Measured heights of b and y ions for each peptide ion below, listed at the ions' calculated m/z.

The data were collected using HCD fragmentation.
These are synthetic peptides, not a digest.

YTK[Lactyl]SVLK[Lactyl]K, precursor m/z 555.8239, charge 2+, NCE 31
147.113 -- 46 (y1)
265.118 -- 29 (b2)
326.171 -- 1 (b5^2+)
347.229 -- 58 (y2)
423.768 -- 30 (y6^2+)
460.313 -- 35 (y3)
465.234 -- 4 (b3)
474.292 -- 26 (y7^2+)
482.771 -- 1 (b7^2+)
552.266 -- 5 (b4)
559.381 -- 26 (y4)
646.413 -- 100 (y5)
651.335 -- 2 (b5)
764.419 -- 2 (b6)
846.529 -- 80 (y6)
947.577 -- 42 (y7)
964.535 -- 1 (b7)

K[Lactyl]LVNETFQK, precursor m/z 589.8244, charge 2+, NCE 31
147.113 -- 100 (y1)
275.171 -- 18 (y2)
314.207 -- 73 (b2)
413.276 -- 37 (b3)
422.240 -- 33 (y3)
452.742 -- 2 (b7^2+)
523.287 -- 23 (y4)
527.319 -- 7 (b4)
652.330 -- 8 (y5)
656.361 -- 6 (b5)
766.373 -- 52 (y6)
865.441 -- 91 (y7)
978.525 -- 18 (y8)

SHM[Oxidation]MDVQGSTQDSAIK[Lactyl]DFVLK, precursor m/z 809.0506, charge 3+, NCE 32
147.113 -- 58 (y1)
225.098 -- 49 (b2)
252.091 -- 1 (b4^2+)
260.197 -- 60 (y2)
309.604 -- 4 (b5^2+)
359.138 -- 18 (b6^2+)
359.265 -- 22 (y3)
372.134 -- 21 (b3)
411.242 -- 11 (y6^2+)
423.168 -- 16 (b7^2+)
451.678 -- 15 (b8^2+)
467.784 -- 21 (y7^2+)
495.194 -- 4 (b9^2+)
503.174 -- 19 (b4)
503.303 -- 2 (y8^2+)
506.334 -- 38 (y4)
546.819 -- 3 (y9^2+)
609.748 -- 3 (b11^2+)
618.201 -- 62 (b5)
621.361 -- 63 (y5)
667.261 -- 6 (b12^2+)
668.361 -- 4 (y11^2+)
710.777 -- 8 (b13^2+)
717.269 -- 76 (b6)
718.885 -- 5 (y12^2+)
746.296 -- 1 (b14^2+)
762.401 -- 1 (y13^2+)
790.912 -- 1 (y14^2+)
802.838 -- 1 (b15^2+)
821.477 -- 100 (y6)
845.328 -- 55 (b7)
902.349 -- 39 (b8)
902.896 -- 8 (b16^2+)
934.561 -- 79 (y7)
989.382 -- 23 (b9)
1005.598 -- 37 (y8)
1090.429 -- 6 (b10)
1092.630 -- 41 (y9)
1101.027 -- 1 (y19^2+)
1207.657 -- 62 (y10)
1333.515 -- 4 (b12)
1335.715 -- 21 (y11)
1420.547 -- 1 (b13)
1436.763 -- 4 (y12)
1491.584 -- 3 (b14)
1580.817 -- 1 (y14)
1604.668 -- 3 (b15)

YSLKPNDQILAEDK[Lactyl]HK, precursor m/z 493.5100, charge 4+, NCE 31
147.113 -- 34 (y1)
242.648 -- 7 (y3^2+)
251.103 -- 26 (b2)
284.172 -- 28 (y2)
300.161 -- 13 (y4^2+)
304.831 -- 2 (y7^3+)
342.526 -- 3 (y8^3+)
352.192 -- 4 (b6^2+)
364.187 -- 3 (b3)
364.682 -- 11 (y5^2+)
385.212 -- 2 (y9^3+)
400.201 -- 35 (y6^2+)
409.706 -- 2 (b7^2+)
456.743 -- 48 (y7^2+)
473.735 -- 12 (b8^2+)
492.282 -- 2 (b4)
493.919 -- 9 (y12^3+)
513.285 -- 12 (y8^2+)
530.277 -- 4 (b9^2+)
536.618 -- 15 (y13^3+)
563.289 -- 5 (b14^3+)
577.314 -- 13 (y9^2+)
589.334 -- 8 (b5)
599.315 -- 21 (y4)
603.323 -- 23 (y15^3+)
691.849 -- 5 (y11^2+)
728.357 -- 44 (y5)
740.376 -- 55 (y12^2+)
799.394 -- 100 (y6)
804.423 -- 4 (y13^2+)
818.404 -- 3 (b7)
912.479 -- 43 (y7)
946.463 -- 15 (b8)
1025.563 -- 7 (y8)
1059.547 -- 4 (b9)
1153.621 -- 1 (y9)
1268.648 -- 1 (y10)

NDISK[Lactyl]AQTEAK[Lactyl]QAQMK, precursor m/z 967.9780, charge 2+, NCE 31
147.113 -- 11 (y1)
230.077 -- 100 (b2)
278.153 -- 37 (y2)
343.161 -- 68 (b3)
406.212 -- 7 (y3)
430.193 -- 21 (b4)
477.249 -- 22 (y4)
605.308 -- 21 (y5)
630.309 -- 4 (b5)
653.327 -- 4 (y11^2+)
701.346 -- 8 (b6)
796.901 -- 1 (y13^2+)
805.424 -- 26 (y6)
829.405 -- 7 (b7)
853.443 -- 14 (y14^2+)
876.461 -- 31 (y7)
1005.503 -- 28 (y8)
1106.551 -- 26 (y9)
1234.610 -- 19 (y10)
1305.647 -- 77 (y11)
1505.763 -- 8 (y12)
1592.795 -- 14 (y13)

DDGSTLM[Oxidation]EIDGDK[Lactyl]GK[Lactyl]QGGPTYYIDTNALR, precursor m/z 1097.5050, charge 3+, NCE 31
175.119 -- 56 (y1)
231.061 -- 9 (b2)
288.083 -- 10 (b3)
288.203 -- 11 (y2)
359.240 -- 10 (y3)
375.115 -- 11 (b4)
473.283 -- 45 (y4)
483.256 -- 15 (y8^2+)
574.331 -- 40 (y5)
589.246 -- 16 (b6)
663.838 -- 18 (y11^2+)
689.358 -- 100 (y6)
692.349 -- 14 (y12^2+)
720.859 -- 8 (y13^2+)
736.282 -- 29 (b7)
784.889 -- 6 (y14^2+)
802.442 -- 60 (y7)
865.324 -- 13 (b8)
913.458 -- 8 (y16^2+)
965.505 -- 90 (y8)
978.408 -- 27 (b9)
1093.435 -- 15 (b10)
1099.540 -- 10 (y19^2+)
1128.568 -- 54 (y9)
1213.595 -- 3 (y21^2+)
1229.616 -- 10 (y10)
1265.484 -- 14 (b12)
1326.669 -- 73 (y11)
1383.690 -- 44 (y12)
1440.712 -- 70 (y13)
1465.600 -- 7 (b13)
1522.621 -- 6 (b14)
1558.698 -- 2 (b28^2+)
1568.770 -- 7 (y14)
1768.886 -- 3 (y15)
1825.908 -- 4 (y16)